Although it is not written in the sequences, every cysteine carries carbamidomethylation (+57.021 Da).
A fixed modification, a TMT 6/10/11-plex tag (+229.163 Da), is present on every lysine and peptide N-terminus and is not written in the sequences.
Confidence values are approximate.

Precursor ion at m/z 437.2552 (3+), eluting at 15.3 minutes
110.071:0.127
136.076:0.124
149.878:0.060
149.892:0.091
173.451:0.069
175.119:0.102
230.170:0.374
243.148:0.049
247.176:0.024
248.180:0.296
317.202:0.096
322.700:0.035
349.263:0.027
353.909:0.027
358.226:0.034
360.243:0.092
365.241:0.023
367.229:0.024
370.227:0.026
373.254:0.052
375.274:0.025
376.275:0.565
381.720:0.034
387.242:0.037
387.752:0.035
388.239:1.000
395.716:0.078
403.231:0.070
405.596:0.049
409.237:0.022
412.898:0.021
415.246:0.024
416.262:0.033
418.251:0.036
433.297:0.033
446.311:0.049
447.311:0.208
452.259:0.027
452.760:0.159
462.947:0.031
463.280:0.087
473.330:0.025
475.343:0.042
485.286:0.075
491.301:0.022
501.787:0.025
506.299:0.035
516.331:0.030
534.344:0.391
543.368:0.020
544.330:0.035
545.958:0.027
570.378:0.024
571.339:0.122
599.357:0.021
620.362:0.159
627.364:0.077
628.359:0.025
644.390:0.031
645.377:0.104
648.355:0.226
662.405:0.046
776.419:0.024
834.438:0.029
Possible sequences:
* SAPYQSAK, almost certain, 99%
PTMs: only the fixed ones | Monoisotopic mass: 1308.7443 Da | Error: -0.4 ppm | Explained intensity: 63% | Measured neutral mass: 1308.744 Da | Order taken from the database: none
Peaks accounted for: 388.24 = b2+, 376.28 = y1+, 534.34 = y3+, 230.17 = whole tag, 648.36 = b4+, 447.31 = y2+, 620.36 = a4+, 452.76 = y6-H2O++, 136.08 = immonium Y, 645.38 = y4-NH3+, 317.20 = b1+, 360.24 = a2+, 485.29 = b3+, 662.41 = y4+, 322.70 = y4-H2O++, 644.39 = y4-H2O+, 516.33 = y3-H2O+, 370.23 = b2-H2O+, 776.42 = b5+

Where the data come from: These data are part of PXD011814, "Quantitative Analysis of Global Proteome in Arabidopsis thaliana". The specimen is from Arabidopsis thaliana. Recorded for this sample: material: seedling. The digest was prepared with trypsin. Instrument: Q Exactive; fragmentation: HCD.